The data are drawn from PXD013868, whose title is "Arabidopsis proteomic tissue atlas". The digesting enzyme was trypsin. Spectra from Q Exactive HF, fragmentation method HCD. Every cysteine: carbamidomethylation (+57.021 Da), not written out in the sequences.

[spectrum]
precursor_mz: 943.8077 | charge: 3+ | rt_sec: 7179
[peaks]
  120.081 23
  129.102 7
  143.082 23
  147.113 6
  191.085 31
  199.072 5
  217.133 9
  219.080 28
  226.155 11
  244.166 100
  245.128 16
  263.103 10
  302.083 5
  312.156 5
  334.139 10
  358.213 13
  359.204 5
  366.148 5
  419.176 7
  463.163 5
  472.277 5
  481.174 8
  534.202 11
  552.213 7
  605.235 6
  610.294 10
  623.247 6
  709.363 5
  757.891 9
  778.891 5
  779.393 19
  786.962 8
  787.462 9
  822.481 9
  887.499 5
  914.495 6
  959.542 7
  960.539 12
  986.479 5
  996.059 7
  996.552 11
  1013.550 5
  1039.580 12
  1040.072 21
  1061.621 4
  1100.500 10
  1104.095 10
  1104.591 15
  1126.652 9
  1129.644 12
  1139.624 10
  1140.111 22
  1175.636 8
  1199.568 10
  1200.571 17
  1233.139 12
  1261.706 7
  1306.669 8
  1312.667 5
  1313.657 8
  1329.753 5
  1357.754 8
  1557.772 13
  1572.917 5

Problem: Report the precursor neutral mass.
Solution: By the relation M = (m/z − 1.00728) × 3, M is 2828.401 Da.

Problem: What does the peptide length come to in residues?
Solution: A total of 27 residues.

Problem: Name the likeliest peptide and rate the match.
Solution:
#1 SMFDAAESAFEAPVHILVNSAGILDPK (99%)

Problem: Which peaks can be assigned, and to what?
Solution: 244.166 (y2) | 191.085 (a2) | 219.080 (b2) | 120.081 (imm. F) | 143.082 (int(AA)) | 1040.072 (y20^2 iso1) | 1104.591 (y21^2 iso1) | 1039.580 (y20^2) | 960.539 (y18^2) | 534.202 (b5-18) | 226.155 (y2-18) | 996.552 (y10-17) | 263.103 (int(FD)) | 1104.095 (y21^2) | 1139.624 (y22^2) | 334.139 (int(FDA)) | 787.462 (y15^2 iso1) | 822.481 (y16^2) | 1126.652 (y11) | 481.174 (b4) | 786.962 (y15^2) | 129.102 (y1-18) | 996.059 (y19^2) | 552.213 (b5) | 147.113 (y1) | 605.235 (b6-18) | 914.495 (y9) | 623.247 (b6) | 463.163 (b4-18) | 1572.917 (y15) | 1013.550 (y10) | 472.277 (y4) | 366.148 (b3)

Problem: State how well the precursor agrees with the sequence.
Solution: The expected m/z is 943.8091, making the error -1.5 ppm.